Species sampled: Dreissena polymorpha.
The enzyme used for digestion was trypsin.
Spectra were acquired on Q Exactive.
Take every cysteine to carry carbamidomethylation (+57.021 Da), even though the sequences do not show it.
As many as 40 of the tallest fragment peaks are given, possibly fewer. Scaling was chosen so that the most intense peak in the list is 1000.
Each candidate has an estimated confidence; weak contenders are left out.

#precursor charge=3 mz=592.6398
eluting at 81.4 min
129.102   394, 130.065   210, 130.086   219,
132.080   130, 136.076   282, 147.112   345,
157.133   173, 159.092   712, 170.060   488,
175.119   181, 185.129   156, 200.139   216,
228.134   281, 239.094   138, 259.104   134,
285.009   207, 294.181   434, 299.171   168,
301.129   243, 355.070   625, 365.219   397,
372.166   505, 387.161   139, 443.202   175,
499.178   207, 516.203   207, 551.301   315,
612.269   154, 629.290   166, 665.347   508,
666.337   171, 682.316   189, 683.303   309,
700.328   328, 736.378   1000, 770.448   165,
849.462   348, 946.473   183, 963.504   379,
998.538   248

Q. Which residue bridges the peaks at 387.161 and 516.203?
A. It works out to 129.042, which fits glutamate (E) (residue mass 129.043).

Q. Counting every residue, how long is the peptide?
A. Length: 16 residues.

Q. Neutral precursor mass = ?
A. 1774.898 Da, which is the difference m/z − 1.00728 multiplied by 3.

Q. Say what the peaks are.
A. y1-18 at 129.102 | y1-17 at 130.086 | y1 at 147.112 | int. LA-28 at 157.133 | immonium W at 159.092 | int. LA at 185.129 | int. LN-28 at 200.139 | int. LN at 228.134 | b3 at 259.104 | y2 at 294.181 | int. ALN at 299.171 | int. NW at 301.129 | y3 at 365.219 | int. ANW at 372.166 | b4 at 387.161 | int. ANWA at 443.202 | b5-17 at 499.178 | b5 at 516.203 | y4 at 551.301 | b6-17 at 612.269 | b6 at 629.290 | y5 at 665.347 | b7-18 at 682.316 | b7-17 at 683.303 | b7 at 700.328 | y6 at 736.378 | y7 at 849.462 | y8-17 at 946.473 | y8 at 963.504

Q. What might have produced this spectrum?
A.
1. SGNQELALNLANWAFK, probability 99%

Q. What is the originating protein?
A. Dolichyl-diphosphooligosaccharide--protein glycosyltransferase 48 kDa subunit (DPMN_119533, A0A9D4GLX7), residues 265 to 280.

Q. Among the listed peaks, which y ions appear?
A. y1, y2, y3, y4, y5, y6, y7 and y8.

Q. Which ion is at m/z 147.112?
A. m/z: 147.112 | Ion: y1 | Description: the last residue (K), charge 1+

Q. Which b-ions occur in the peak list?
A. b3, b4, b5, b6 and b7.